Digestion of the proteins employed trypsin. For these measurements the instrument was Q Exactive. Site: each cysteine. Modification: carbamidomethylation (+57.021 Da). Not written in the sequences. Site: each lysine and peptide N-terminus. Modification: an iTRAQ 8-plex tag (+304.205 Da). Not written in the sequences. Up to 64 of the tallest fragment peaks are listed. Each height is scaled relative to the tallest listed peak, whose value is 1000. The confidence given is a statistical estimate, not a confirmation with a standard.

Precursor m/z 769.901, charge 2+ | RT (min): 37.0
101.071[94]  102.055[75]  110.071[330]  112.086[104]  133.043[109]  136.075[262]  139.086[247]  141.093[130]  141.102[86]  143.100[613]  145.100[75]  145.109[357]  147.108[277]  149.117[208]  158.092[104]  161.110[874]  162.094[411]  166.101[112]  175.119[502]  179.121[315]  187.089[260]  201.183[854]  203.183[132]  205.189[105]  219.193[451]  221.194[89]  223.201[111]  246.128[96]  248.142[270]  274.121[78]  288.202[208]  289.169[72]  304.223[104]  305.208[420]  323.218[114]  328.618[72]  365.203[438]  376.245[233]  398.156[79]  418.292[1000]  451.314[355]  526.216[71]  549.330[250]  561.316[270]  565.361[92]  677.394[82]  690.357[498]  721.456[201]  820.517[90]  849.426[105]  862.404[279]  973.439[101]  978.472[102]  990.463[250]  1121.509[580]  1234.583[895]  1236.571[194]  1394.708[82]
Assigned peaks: 101.071 -> immonium Q, 102.055 -> immonium E, 112.086 -> immonium R-NH3, 133.043 -> immonium C(cam), 158.092 -> y1-NH3, 175.119 -> y1, 288.202 -> y2, 418.292 -> b1, 549.330 -> b2, 561.316 -> y4, 677.394 -> b3, 690.357 -> y5, 862.404 -> y7, 973.439 -> y8-NH3, 978.472 -> b6, 990.463 -> y8, 1121.509 -> y9, 1234.583 -> b8-NH3
Possible sequences:
1. LMQGDEICLR: 99%
Modified residues: only the fixed ones; Molecular formula: C57[13C]7H111N18[15N]O20S2; Theoretical neutral mass: 1537.7899 Da; Explained intensity: 37%; Backbone bonds with an ion: 7 of 9; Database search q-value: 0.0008; Order taken from the database: G4-D5, I7-C8